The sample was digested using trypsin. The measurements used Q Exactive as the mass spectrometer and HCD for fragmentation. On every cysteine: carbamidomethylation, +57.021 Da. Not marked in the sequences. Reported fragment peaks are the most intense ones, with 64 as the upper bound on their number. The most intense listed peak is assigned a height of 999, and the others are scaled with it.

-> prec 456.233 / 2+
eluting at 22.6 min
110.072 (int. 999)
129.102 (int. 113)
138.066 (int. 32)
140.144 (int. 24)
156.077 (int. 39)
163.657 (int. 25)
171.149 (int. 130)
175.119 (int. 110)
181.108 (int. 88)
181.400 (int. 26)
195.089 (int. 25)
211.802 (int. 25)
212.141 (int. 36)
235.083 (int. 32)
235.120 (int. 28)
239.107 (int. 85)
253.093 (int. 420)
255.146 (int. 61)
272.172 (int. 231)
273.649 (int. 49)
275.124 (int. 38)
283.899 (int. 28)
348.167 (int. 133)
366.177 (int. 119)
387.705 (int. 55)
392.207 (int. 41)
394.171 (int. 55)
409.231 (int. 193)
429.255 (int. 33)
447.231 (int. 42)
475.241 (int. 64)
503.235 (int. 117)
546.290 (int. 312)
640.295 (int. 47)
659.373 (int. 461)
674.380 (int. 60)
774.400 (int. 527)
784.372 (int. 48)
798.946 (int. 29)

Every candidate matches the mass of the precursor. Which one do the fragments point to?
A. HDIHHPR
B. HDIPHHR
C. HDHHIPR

A (HDIHHPR).

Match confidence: very high, 99%
Peak annotations:
* 175.12 = y1
* 272.17 = y2
* 409.23 = y3
* 546.29 = y4
* 273.65 = y4^2+
* 659.37 = y5
* 774.40 = y6
* 387.71 = y6^2+
* 253.09 = b2
* 366.18 = b3
* 503.24 = b4
* 640.30 = b5
* 255.15 = y2-NH3
* 392.21 = y3-NH3
* 235.08 = b2-H2O
* 348.17 = b3-H2O
* 475.24 = a4
* 447.23 = precursor-H2O^2+
* 235.12 = int HP
* 275.12 = int HH
* 110.07 = imm(H)